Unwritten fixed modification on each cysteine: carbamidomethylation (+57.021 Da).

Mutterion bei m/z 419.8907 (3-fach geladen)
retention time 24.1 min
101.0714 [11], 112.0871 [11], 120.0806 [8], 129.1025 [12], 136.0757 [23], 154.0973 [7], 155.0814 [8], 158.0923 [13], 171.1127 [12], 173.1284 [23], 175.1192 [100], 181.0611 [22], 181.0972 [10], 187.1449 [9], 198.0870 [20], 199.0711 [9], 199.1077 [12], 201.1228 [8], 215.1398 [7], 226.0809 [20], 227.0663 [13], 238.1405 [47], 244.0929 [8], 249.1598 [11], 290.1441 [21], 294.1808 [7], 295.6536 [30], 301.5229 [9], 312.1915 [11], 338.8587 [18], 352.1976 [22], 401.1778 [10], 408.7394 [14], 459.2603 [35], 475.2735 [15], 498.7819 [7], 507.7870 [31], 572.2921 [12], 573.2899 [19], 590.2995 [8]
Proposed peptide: QDPTIIN[Deamidated]GSRR, probability 99%
Modifications: deamidation on N7 | Calculated monoisotopic mass: 1256.6473 Da | Precursor error: +2.3 ppm | Intensity explained: 70% | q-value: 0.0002
Assigned peaks: 175.1192: y1+, 475.2735: y4+, 238.1405: y4++, 590.2995: y5+, 295.6536: y5++, 352.1976: y6++, 408.7394: y7++, 459.2603: y8++, 507.7870: y9++, 338.8587: y9+++, 244.0929: b2+, 158.0923: y1-NH3+, 572.2921: y5-H2O+, 498.7819: y9-H2O++, 226.0809: b2-H2O+, 227.0663: b2-NH3+, 101.0714: a1+, 171.1127: PT-CO internal, 181.0972: PT-H2O internal, 187.1449: TI-CO internal, 199.1077: PT internal, 215.1398: TI internal, 294.1808: PTI-H2O internal, 312.1915: PTI internal, 112.0871: R-NH3 immonium

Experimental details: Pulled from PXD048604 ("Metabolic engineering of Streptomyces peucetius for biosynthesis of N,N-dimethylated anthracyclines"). The sample comes from Streptomyces peucetius subsp. caesius. The sample was digested using trypsin. Peptides were fragmented with HCD and the spectra were recorded on Q Exactive HF.